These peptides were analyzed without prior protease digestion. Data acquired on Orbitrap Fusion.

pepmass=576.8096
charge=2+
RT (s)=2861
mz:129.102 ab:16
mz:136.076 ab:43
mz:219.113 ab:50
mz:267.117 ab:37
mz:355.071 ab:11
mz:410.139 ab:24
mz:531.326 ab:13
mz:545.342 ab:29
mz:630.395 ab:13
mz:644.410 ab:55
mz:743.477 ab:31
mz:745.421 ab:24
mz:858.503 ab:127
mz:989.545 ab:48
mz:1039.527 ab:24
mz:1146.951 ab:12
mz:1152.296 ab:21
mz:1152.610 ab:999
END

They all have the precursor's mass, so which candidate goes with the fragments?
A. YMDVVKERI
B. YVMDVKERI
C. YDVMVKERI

Option: A; peptide: YMDVVKERI. The matched b and y ions number 6 for A, 3 for B and 3 for C.

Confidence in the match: 99%
Marked peaks: [(136.076, "imm(Y)"), (267.117, "a2"), (410.139, "b3"), (545.342, "y4"), (644.410, "y5"), (743.477, "y6"), (858.503, "y7"), (989.545, "y8"), (1152.610, "precursor")]